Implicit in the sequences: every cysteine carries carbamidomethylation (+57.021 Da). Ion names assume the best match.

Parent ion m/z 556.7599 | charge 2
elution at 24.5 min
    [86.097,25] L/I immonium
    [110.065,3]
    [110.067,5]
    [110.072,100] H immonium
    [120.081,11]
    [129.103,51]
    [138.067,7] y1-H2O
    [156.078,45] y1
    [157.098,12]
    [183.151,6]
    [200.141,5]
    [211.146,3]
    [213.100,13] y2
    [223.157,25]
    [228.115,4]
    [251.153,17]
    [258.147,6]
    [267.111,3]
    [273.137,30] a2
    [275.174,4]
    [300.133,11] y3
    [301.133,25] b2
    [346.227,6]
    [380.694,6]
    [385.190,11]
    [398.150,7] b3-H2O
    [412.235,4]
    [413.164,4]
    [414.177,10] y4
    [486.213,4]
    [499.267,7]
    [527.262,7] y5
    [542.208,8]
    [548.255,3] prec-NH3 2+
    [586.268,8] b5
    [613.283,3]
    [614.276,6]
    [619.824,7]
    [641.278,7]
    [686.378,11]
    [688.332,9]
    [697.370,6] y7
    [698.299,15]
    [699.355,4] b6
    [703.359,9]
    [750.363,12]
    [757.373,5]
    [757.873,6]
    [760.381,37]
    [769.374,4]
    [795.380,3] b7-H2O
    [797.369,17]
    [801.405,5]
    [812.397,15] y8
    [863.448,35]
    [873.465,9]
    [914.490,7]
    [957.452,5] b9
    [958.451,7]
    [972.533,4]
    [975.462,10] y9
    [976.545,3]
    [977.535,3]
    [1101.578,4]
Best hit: HYDGLLNSGH (0.99)
Modifications: none
Elemental formula: C48H69N15O16
Precursor mass error: +0.5 ppm
Share of listed intensity explained: 44%
Bond coverage: 8 of 9
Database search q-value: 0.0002
Organism: Prevotella intermedia
Precursor neutral mass: 1111.505 Da
Peptide ends: one end was not made by the enzyme

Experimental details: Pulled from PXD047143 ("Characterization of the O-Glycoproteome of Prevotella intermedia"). organism=Prevotella intermedia ATCC 25611 = DSM 20706. Recorded for this sample: strain: ATCC 25611. Digestion enzyme: trypsin. Spectra were acquired on Orbitrap Fusion Lumos.